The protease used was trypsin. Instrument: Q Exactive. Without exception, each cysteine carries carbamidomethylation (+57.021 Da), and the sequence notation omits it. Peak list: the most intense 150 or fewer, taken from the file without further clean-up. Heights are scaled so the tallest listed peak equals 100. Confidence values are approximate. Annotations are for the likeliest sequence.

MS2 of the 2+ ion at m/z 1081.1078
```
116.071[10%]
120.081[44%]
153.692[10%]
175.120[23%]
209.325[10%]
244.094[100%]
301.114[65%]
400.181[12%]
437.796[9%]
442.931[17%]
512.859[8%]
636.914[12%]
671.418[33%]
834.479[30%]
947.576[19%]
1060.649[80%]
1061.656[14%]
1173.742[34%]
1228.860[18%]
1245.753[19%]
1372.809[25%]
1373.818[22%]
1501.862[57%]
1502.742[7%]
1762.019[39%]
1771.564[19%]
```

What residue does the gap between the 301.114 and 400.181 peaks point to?
Spacing 99.067 -> valine (V), residue mass 99.068.

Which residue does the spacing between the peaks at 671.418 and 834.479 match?
A gap of 163.061 fits tyrosine (Y), residue mass 163.063.

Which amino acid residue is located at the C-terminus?
Arginine [R].

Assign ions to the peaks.
immonium F 120.08, y1 175.12, b2 244.09, b3 301.11, b4 400.18, y6 671.42, y7 834.48, y8 947.58, y9 1060.65, y9 iso1 1061.66, y10 1173.74, y12 1372.81, y12 iso1 1373.82, y13 1501.86, y15 1762.02

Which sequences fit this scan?
NEGVFLEQALILYGLNVLR [almost certain]